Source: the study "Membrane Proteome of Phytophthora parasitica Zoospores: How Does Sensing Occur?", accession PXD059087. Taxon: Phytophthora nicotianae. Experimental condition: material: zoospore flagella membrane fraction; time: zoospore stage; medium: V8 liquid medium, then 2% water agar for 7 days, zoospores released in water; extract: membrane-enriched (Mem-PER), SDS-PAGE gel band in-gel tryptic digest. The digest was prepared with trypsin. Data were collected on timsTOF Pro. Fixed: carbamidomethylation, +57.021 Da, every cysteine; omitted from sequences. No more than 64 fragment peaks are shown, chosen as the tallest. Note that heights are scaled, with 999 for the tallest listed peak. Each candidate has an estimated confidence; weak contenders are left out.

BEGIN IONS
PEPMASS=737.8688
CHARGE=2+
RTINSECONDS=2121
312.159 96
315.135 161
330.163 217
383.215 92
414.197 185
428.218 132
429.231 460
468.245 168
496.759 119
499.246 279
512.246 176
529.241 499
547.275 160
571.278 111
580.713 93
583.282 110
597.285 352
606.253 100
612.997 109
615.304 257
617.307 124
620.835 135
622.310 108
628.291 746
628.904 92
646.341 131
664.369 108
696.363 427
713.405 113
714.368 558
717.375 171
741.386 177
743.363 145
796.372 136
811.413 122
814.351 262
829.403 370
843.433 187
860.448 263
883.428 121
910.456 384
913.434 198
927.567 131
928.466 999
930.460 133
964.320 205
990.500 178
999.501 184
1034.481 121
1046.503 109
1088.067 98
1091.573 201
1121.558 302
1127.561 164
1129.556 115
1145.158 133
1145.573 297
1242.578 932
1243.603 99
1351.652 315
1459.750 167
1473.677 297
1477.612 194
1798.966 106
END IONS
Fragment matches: y5 at 547.275 | y6 +V at 646.341 | y8 +VD at 860.448 | y10 +GE at 1046.503 | y11 +V at 1145.573 | b3 +ESI at 330.163 | b4 +V at 429.231 | b6 +GE at 615.304 | b7 +V at 714.368 | b8 +D at 829.403 | b9 +V at 928.466 | b10 +A at 999.501 | b11 +Q at 1127.561 | b12 +D at 1242.578 | y7-H2O at 743.363 | b3-H2O at 312.159 | b5-H2O at 468.245 | b6-H2O at 597.285 | b7-H2O at 696.363 | b9-H2O at 910.456 | int. DVAQ at 414.197 | int. AQDL at 428.218
Candidates:
1. ESIVGEVDVAQDLT [99%]
Mods: none; Molecular formula: C62H103N15O26; Precursor error: +2.2 ppm; Order not shown by the fragments: E1-I3, G5-E6, L13-T14